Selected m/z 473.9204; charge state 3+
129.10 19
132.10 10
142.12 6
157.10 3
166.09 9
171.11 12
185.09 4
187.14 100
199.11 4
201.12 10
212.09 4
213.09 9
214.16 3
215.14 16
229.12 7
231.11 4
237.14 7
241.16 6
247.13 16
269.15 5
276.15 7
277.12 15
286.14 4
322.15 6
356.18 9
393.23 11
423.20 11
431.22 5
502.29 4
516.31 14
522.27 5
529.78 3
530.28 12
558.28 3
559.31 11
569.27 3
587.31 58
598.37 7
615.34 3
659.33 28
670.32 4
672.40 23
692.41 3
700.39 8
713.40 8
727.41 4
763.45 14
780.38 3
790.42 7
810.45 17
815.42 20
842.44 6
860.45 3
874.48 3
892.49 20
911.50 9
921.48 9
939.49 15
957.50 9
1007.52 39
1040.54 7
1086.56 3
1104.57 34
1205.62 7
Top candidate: TITPDEARIKEF
Confidence: 0.99
Modified residues: none; Monoisotopic mass: 1418.7405 Da; Precursor mass error: -0.8 ppm; Explained intensity: 36%; Cleavages seen: 7 of 11; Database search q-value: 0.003; Specificity: one end was not made by the enzyme; Order not fixed by the main ion series: T1-I2, R8-E11
Assignments: {"a2": 187.14, "y8": 1007.52, "y9": 1104.57, "y7": 892.49, "b2": 215.14, "y2-H2O": 277.12, "y6": 763.45, "y1": 166.09, "y10": 1205.62, "y7-H2O": 874.48, "y9-H2O": 1086.56, "y5": 692.41, "int. PDEAR": 569.27}

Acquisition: The sample material stems from Caenorhabditis elegans. The study asks whether the disordered C-terminal domain of the synaptonemal complex protein SYP-4 carries phosphorylation sites that regulate meiotic crossovers in C. elegans. HA-tagged SYP-4 was immunoprecipitated from meiotic nuclei of synchronised young adults (three biological replicates; two trypsin-digested, one chymotrypsin-digested) and analysed for phosphosites. There are no treatment or genotype comparisons. Proteins were cut into peptides with chymotrypsin.